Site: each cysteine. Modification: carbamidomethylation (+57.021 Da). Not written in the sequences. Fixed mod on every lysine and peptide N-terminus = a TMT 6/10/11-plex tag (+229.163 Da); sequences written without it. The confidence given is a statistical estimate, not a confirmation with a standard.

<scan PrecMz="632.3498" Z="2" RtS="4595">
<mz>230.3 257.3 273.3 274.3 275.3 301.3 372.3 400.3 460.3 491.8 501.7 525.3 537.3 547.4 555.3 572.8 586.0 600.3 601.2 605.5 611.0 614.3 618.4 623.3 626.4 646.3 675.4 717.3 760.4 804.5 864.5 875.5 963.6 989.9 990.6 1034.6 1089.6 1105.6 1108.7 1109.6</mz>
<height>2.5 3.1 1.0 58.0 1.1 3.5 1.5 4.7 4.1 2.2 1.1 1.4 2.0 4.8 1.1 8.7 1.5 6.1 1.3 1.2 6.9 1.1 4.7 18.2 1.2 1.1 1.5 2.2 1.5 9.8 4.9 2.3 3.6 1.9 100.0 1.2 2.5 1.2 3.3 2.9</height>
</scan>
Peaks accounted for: y2 +VR = 274.3, y4 +AD = 460.3, y7 +AGE = 717.3, y8 +F = 864.5, y9 +V = 963.6, b1 +A = 301.3, b2 +V = 400.3, b3 +F = 547.4, b4 +A = 618.4, b5 +G = 675.4, b6 +E = 804.5, b7 +A = 875.5, b8 +D = 990.6, b9 +V = 1089.6, y2-NH3 = 257.3, b4-H2O = 600.3, a1 = 273.3, prec-H2O²⁺ = 623.3, b4-H2O+i = 601.2
Best hit: AVFAGEADVR
Reliability: confident
PTMs: only the fixed ones
Chemical formula: C53[13C]4H91N14[15N]O17
Theoretical neutral mass: 1262.6822 Da
Bond coverage: 9 of 9
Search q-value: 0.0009
Protein match: Narbonolide/10-deoxymethynolide synthase PikA1 (PAPYR_8948, A0ABQ8U9J5)
Neutral mass: 1262.685 Da
Specificity: one end was not made by the enzyme
Order taken from the database: none

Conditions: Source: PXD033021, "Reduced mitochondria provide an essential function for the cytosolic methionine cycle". The material is from Paratrimastix pyriformis. Conditions of this sample: material: cells; tmt channels: differential centrifugation subcellular fractions (LOPIT). Digest: trypsin. The peptide ions were fragmented by CID; the mass spectrometer was Orbitrap Fusion. Fragment m/z values are accurate only to about 0.5.